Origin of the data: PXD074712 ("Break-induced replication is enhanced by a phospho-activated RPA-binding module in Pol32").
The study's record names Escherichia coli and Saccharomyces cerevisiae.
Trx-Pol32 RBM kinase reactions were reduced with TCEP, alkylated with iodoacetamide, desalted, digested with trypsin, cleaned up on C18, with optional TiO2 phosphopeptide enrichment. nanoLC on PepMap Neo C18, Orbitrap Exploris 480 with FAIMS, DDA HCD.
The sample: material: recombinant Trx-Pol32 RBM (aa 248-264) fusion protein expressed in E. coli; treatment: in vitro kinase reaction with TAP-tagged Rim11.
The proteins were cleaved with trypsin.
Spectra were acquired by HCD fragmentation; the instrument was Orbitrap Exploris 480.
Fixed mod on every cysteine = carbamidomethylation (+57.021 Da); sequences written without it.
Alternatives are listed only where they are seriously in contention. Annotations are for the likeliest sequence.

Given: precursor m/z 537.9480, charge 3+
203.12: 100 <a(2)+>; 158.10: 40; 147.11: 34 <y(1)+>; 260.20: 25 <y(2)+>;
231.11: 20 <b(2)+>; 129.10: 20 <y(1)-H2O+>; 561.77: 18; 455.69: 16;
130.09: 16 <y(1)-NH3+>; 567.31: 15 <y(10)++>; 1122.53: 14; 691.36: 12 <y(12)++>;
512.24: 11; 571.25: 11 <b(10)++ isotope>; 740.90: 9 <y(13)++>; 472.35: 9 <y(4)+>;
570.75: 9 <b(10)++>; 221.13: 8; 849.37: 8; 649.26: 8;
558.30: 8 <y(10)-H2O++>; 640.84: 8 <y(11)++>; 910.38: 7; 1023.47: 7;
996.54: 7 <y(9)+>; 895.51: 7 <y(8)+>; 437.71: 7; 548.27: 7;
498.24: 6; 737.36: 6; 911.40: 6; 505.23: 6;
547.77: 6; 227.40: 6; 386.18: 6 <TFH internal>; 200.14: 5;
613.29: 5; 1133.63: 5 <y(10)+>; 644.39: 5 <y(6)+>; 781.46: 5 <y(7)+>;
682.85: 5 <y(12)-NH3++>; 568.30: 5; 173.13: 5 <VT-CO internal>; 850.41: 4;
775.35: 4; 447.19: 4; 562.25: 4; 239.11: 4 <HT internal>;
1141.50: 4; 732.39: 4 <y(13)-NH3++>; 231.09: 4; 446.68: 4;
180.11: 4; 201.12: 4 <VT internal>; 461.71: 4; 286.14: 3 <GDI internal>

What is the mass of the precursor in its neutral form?
1610.822 Da = 3 × (m/z − 1.00728).

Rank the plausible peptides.
1) MVTFHTNHGDIVIK [99%]

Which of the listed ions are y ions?
y1, y2, y4, y6, y7, y8, y9, y10, y11, y12 and y13.

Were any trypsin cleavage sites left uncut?
Missed sites: 0.